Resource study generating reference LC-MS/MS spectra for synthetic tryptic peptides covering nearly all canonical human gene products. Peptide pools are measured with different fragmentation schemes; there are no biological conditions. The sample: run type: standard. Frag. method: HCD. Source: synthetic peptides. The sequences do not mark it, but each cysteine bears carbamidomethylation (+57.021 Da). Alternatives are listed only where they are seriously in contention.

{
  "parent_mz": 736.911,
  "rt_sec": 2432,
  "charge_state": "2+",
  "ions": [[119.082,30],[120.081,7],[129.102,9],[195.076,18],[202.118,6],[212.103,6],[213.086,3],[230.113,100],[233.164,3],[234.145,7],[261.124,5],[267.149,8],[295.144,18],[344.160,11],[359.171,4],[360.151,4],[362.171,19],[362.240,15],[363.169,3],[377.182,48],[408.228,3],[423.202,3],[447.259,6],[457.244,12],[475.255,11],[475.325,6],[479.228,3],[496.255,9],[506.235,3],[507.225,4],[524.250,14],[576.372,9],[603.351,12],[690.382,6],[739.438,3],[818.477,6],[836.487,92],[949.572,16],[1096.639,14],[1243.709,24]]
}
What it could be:
#1 TQFFIPYTIKSK, probability 0.99
Modifications: none; Formula: C72H109N15O18; Calculated monoisotopic mass: 1471.8075 Da; Bond coverage: 9 of 11; Order taken from the database: T1-Q2, S11-K12
Fragment annotation: 120.081 imm F, 129.102 y1-H2O, 202.118 a2, 212.103 b2-H2O, 213.086 b2-NH3, 230.113 b2, 234.145 y2, 261.124 int. PY, 267.149 int. FF-CO, 295.144 int. FF, 344.160 int. PYT-H2O, 359.171 b3-H2O, 360.151 b3-NH3, 362.171 int. PYT, 362.240 y3, 377.182 b3, 408.228 int. FFI, 423.202 int. QFF, 475.255 int. IPYT, 475.325 y4, 496.255 a4, 506.235 b4-H2O, 507.225 b4-NH3, 524.250 b4, 576.372 y5, 603.351 int. PYTIK, 690.382 int. PYTIKS, 739.438 y6, 818.477 y7-H2O, 836.487 y7, 949.572 y8, 1096.639 y9, 1243.709 y10